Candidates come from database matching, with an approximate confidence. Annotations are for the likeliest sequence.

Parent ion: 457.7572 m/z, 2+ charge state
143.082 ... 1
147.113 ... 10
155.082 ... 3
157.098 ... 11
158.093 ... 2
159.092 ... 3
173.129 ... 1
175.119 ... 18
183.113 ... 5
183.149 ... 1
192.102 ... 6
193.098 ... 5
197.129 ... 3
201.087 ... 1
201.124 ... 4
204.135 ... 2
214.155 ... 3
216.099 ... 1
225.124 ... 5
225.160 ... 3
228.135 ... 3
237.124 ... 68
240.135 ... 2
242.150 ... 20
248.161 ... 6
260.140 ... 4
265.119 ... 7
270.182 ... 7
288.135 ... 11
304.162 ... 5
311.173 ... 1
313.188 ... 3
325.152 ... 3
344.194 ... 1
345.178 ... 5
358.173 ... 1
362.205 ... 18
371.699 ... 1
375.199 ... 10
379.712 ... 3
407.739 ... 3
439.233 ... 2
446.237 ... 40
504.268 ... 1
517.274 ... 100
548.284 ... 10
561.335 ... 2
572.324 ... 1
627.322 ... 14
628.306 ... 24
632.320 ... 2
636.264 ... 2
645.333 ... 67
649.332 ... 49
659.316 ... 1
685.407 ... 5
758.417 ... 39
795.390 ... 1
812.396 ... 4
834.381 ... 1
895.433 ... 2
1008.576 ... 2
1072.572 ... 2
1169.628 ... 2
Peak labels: {"517.274": "y5+", "645.333": "y6+", "446.237": "y4+", "758.417": "y7+", "628.306": "y6-NH3+", "242.150": "LQ internal", "175.119": "y1+", "627.322": "y6-H2O+", "157.098": "b2+", "375.199": "y3+", "270.182": "b3+", "304.162": "y2+", "379.712": "y7++", "214.155": "LQ-CO internal", "313.188": "LQA internal", "158.093": "y1-NH3+", "201.087": "AE internal", "358.173": "y3-NH3+", "143.082": "AA internal"}
Call: GVLQAAAER
Estimated probability: 99%
Elemental formula: C38H67N13O13
Protein: Gem-associated protein 5 (Gemin5, Q8BX17)
Location: 933-941
Precursor neutral mass: 913.500 Da
Stretches of unproven order: G1-V2

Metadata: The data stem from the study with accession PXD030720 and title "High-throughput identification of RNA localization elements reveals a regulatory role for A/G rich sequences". The biological material was derived from Mus musculus. The study identifies RNA sequence elements in mouse 3′ UTRs that direct transcripts to neurites, using a massively parallel reporter assay in neuronal cell lines. Proteins binding the identified localization elements were found by pull-down with desthiobiotinylated RNA probes from lysates of differentiated CAD or N2a cells, followed by LC-MS/MS. The proteins underwent trypsin digestion. Data acquired on Q Exactive HF. Fragments with a clear isotope pattern were recalculated as singly charged ions.